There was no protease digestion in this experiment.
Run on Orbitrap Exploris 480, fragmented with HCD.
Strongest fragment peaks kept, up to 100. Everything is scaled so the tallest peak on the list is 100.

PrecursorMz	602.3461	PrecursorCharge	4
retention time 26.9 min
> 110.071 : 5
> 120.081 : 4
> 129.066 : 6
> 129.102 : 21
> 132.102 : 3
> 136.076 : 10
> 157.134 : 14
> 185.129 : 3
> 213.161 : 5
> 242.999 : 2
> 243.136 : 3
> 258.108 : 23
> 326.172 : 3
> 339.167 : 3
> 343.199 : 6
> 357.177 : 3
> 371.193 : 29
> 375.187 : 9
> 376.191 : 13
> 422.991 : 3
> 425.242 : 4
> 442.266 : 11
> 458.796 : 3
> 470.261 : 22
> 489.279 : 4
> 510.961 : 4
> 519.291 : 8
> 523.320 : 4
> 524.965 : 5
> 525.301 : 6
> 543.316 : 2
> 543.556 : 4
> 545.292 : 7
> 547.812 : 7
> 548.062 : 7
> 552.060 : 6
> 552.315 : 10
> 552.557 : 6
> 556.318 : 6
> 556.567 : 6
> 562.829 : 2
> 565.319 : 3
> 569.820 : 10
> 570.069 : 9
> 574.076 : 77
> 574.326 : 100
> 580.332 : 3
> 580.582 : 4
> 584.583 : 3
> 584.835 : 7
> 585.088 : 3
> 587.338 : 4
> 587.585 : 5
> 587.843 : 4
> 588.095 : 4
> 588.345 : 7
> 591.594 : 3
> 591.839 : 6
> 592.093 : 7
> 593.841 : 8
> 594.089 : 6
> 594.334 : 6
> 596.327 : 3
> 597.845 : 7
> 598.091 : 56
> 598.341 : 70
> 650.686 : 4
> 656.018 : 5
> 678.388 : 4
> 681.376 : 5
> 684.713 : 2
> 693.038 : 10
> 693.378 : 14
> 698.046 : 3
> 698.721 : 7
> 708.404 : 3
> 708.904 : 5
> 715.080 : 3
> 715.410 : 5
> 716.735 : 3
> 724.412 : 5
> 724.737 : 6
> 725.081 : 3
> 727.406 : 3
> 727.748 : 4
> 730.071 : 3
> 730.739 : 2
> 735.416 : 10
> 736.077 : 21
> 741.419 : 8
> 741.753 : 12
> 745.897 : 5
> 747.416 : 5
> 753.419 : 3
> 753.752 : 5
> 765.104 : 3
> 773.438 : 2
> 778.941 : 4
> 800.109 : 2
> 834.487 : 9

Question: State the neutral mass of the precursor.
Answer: Mass (neutral) 2405.355 Da, computed as (m/z − 1.00728) × 4.

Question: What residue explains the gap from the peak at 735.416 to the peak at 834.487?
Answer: The interval measures 99.071 and matches valine (V), residue mass 99.068.

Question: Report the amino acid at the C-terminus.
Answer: L/I, leucine or isoleucine.

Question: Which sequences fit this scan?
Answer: ALKKYRREAYHRVFVNRSL (99%)

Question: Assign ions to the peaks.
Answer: imm H at 110.071; imm F at 120.081; y1 at 132.102; imm Y at 136.076; a2 at 157.134; b2 at 185.129; b7++ at 458.796; y4 at 489.279; b8++ at 523.320; b12+++ at 524.965; b12+++ isotope at 525.301; y17++++ at 556.318; y17++++ isotope at 556.567; y18++++ at 584.583; y18++++ isotope at 584.835; y18++++ 2nd isotope at 585.088; y5 at 588.345; precursor-H2O++++ at 597.845; precursor-NH3++++ at 598.091; precursor-NH3++++ isotope at 598.341; y15+++ at 656.018; y11++ at 681.376; y16+++ at 698.721; b11++ at 708.904; y6 at 735.416; y17+++ at 741.419; y17+++ isotope at 741.753; y12++ at 745.897; y7 at 834.487